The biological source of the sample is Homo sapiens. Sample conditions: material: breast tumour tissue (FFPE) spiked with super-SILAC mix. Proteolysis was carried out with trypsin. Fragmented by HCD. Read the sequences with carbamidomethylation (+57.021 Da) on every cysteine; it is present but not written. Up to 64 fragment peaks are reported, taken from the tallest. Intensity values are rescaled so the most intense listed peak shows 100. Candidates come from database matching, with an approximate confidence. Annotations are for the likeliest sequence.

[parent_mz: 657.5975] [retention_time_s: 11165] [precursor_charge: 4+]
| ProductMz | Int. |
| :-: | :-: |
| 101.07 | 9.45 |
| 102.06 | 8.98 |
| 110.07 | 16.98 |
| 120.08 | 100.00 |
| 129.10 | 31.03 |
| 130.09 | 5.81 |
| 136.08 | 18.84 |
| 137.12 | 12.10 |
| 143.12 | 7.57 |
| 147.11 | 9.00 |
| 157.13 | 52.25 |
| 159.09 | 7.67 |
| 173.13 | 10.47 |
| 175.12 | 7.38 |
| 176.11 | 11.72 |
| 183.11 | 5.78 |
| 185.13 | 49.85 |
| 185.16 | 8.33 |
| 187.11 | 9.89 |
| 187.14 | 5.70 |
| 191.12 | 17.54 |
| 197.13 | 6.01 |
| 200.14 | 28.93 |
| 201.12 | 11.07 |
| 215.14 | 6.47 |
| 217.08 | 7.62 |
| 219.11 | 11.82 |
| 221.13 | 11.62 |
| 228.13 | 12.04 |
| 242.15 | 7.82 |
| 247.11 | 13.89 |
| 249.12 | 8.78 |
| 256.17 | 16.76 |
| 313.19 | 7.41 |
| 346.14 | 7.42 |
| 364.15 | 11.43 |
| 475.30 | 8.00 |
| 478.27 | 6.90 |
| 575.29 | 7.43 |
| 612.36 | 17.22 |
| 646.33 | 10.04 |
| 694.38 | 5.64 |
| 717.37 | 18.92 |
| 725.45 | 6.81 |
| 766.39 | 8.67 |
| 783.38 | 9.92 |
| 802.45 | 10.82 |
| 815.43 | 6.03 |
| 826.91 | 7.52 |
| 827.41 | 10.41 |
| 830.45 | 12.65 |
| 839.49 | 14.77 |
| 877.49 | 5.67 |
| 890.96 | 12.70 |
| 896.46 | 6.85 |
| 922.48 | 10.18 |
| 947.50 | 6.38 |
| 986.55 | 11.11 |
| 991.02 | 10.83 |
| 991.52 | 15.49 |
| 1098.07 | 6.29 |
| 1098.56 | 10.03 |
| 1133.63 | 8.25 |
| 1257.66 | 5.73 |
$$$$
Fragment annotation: 147.11 = y1 +K, 475.30 = y4 +RTA, 612.36 = y5 +H, 839.49 = y7 +NL, 986.55 = y8 +F, 1133.63 = y9 +F, 826.91 = y13 2+, 890.96 = y14 2+ +K, 947.50 = y15 2+ +I, 991.02 = y16 2+ +S, 1098.07 = y18 2+ +DV, 185.13 = b2 +LA, 129.10 = y1-H2O, 130.09 = y1-NH3, 200.14 = y2-H2O, 201.12 = y2-NH3, 157.13 = a2, 187.11 = VS internal, 191.12 = AF-CO internal, 217.08 = TD internal, 219.11 = AF internal, 221.13 = FT-CO internal, 228.13 = NL internal, 249.12 = FT internal, 346.14 = FTD-H2O internal, 364.15 = FTD internal, 102.06 = imm(E), 110.07 = imm(H), 120.08 = imm(F), 827.41 = y13 2+ M+1, 991.52 = y16 2+ M+1, 1098.56 = y18 2+ M+1
Candidate: LAFTDVSIKNFEEFFNLHRTAK
Confidence: high, 99%
Elemental formula: C122H183N31O34
Theoretical neutral mass: 2626.3544 Da
Precursor mass error: +2.5 ppm
Bonds covered: 12 of 21